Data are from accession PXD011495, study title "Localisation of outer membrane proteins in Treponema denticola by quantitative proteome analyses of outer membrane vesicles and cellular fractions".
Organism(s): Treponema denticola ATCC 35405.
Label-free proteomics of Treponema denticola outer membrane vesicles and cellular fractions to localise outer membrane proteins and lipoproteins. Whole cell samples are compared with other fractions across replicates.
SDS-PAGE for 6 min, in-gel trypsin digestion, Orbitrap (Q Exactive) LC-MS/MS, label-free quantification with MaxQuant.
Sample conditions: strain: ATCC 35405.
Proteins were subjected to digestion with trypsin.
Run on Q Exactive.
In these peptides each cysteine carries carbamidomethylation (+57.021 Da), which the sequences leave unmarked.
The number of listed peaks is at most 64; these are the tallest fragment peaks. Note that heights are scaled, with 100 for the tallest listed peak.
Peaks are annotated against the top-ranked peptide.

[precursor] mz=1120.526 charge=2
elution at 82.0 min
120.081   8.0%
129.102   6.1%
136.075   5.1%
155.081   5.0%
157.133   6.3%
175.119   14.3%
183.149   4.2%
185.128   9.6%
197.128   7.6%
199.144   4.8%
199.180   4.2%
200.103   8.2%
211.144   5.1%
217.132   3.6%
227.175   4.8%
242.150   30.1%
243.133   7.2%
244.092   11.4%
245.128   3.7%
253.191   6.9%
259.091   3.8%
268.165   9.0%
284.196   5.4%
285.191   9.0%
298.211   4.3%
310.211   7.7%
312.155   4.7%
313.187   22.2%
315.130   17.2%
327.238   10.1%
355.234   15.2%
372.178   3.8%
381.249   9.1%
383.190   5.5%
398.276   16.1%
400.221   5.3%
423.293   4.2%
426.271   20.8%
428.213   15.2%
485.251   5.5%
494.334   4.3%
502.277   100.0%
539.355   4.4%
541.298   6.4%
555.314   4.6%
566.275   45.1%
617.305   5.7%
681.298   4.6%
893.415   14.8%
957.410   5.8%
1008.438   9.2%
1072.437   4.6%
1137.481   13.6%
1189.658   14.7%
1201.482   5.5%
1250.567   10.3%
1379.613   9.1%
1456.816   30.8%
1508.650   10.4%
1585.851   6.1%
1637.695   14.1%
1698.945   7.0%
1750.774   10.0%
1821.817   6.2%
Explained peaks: 175.12: y1+, 566.28: y4+, 681.30: y5+, 957.41: y7+, 1072.44: y8+, 1201.48: y9+, 242.15: b3+, 355.23: b4+, 426.27: b5+, 539.36: b6+, 502.28: y4-CH4SO+, 617.31: y5-CH4SO+, 893.42: y7-CH4SO+, 1008.44: y8-CH4SO+, 1137.48: y9-CH4SO+, 1250.57: y10-CH4SO+, 1379.61: y11-CH4SO+, 1508.65: y12-CH4SO+, 1637.70: y13-CH4SO+, 1750.77: y14-CH4SO+, 1821.82: y15-CH4SO+, 327.24: a4+, 398.28: a5+, 284.20: internal-GLL, 298.21: internal-LLA, 372.18: internal-LEE, 120.08: immonium F
Candidate: AGLLALEEEIEDFEDPFM(+15.99)R, almost certain, 99%
Mods: oxidation on M18
Formula: C99H150N22O35S
Intensity explained: 58%
Protein: Motility protein A (motA, F7IWN1)
Protein's organism: Treponema denticola
Stretches of unproven order: A1-L3, E7-I10, F13-E14, P16-M18